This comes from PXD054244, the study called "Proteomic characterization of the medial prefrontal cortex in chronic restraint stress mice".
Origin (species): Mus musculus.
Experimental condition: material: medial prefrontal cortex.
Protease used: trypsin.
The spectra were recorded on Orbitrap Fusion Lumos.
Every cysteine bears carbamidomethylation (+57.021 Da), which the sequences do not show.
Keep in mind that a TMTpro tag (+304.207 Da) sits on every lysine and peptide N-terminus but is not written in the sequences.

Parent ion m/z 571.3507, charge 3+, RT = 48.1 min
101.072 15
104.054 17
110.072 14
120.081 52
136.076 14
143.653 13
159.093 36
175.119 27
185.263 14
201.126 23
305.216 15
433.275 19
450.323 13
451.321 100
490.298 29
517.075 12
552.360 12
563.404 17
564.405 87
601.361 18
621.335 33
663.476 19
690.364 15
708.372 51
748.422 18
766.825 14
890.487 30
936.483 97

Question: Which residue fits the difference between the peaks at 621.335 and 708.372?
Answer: The interval measures 87.037 and matches serine (S), residue mass 87.032.

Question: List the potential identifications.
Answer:
  QGMSLDIVLK - secure, 99%

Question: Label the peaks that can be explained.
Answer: imm(Q) (101.07) | imm(M) (104.05) | int. SL (201.13) | tag ion (305.22) | b1+ (433.28) | y1+ (451.32) | b2+ (490.30) | y2+ (564.41) | b3+ (621.34) | y3+ (663.48) | b4-H2O+ (690.36) | b4+ (708.37) | b6+ (936.48)

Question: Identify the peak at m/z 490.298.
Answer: m/z 490.298 represents b2+, namely the first 2 residues (QG), charge 1+.

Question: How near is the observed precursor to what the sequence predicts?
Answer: Calculated m/z: 571.3473; error: +6.0 ppm.